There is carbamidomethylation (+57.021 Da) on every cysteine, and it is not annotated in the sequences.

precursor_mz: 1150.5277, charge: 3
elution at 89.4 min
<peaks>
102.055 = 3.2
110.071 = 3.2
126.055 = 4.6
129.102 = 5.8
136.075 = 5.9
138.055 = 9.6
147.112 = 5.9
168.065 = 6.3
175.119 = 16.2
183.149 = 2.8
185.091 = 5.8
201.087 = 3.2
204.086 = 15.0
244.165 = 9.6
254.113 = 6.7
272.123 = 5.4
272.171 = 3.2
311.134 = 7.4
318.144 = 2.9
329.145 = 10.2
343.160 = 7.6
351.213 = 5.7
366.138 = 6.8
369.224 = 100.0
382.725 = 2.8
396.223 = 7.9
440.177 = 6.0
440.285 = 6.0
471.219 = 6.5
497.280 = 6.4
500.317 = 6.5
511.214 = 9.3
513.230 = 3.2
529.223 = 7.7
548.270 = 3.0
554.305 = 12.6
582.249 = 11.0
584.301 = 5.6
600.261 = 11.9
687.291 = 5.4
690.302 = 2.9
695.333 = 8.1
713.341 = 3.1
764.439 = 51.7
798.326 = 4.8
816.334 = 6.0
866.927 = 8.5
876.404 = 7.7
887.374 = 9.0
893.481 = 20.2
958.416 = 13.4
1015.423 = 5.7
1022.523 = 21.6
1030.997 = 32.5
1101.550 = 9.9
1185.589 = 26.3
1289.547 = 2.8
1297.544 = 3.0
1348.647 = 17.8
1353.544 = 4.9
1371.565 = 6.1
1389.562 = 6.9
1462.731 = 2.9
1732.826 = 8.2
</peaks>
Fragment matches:
369.22  y3
764.44  y7
1031.00  y19++
1185.59  y10
1022.52  y9
893.48  y8
1348.65  y11
175.12  y1
958.42  b10
554.31  y5
600.26  b6
582.25  b6-H2O
329.15  internal AEQ
511.21  b5-H2O
887.37  b9
866.93  y15++
396.22  internal PLGQ
529.22  b5
343.16  internal TPGS
311.13  internal AEQ-H2O
1389.56  b15
254.11  internal EAA-H2O
497.28  y4
1371.57  b15-H2O
440.18  b4-H2O
816.33  b8
136.08  imm. Y
185.09  internal SP
351.21  y3-H2O
1015.42  b11
272.12  internal EAA
687.29  b7
798.33  b8-H2O
201.09  b2
513.23  internal PGSSPS
102.06  a1
272.17  y2
548.27  internal PSSLY
382.73  y7++
Peptide call: EAEQAASEAAGGDTTPGSSPSSLYYEEPLGQPPR [95%] or EAQEAASEAAGGDTTPGSSPSSLYYEEPLGQPPR [5%]
Precursor mass error: +2.0 ppm
Explained intensity: 77%
Protein: Myopalladin (MYPN, Q86TC9)
Location: 237-270
Observed mass: 3448.561 Da
Residues the ladder does not order: E1-A2, E3-A5, G12-T15, P16-S19, P20-L23, P28-L29

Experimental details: Species sampled: Homo sapiens. Experimental condition: method: strong cation exchange fractionation; extract: strong cation exchange peptide fraction; fraction: SCX fraction 2. Proteolysis: trypsin. Which fragmentation method? HCD.